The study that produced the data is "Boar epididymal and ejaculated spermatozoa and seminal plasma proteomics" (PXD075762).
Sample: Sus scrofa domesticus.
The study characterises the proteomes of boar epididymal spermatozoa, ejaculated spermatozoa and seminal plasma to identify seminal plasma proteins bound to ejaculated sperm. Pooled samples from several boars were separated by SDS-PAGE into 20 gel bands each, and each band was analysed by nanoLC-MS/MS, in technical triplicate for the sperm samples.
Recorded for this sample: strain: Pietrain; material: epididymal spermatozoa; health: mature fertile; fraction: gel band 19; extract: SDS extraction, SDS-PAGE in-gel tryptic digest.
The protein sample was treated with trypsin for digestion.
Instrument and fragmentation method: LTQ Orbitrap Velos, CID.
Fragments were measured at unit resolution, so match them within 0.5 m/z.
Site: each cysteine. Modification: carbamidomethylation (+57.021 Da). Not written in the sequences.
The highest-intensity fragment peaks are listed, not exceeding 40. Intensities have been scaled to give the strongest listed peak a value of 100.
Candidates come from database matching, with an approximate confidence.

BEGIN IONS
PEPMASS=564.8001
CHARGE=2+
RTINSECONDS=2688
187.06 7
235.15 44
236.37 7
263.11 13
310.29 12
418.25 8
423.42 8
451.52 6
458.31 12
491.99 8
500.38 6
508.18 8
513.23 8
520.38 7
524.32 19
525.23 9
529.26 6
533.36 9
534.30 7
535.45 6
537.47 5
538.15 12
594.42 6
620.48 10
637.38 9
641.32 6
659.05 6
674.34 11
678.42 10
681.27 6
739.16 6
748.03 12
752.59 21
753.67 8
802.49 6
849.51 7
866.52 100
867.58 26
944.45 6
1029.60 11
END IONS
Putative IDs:
1) VYNDITLYK (very high, 99%)
Modifications: none
Elemental formula: C53H81N11O16
Precursor mass error: -0.6 ppm
Share of listed intensity explained: 61%
Bond coverage: 7 of 8
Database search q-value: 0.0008
Observed mass: 1127.586 Da
Residues the ladder does not order: Y8-K9
Marked peaks:
y7	866.52
a2	235.15
y7 iso1	867.58
y6	752.59
y4	524.32
b2	263.11
y2	310.29
y8	1029.60
y5-NH3	620.48
a6	678.42
y5	637.38
y3	423.42
y6 iso1	753.67
y7-NH3	849.51
b7-NH3	802.49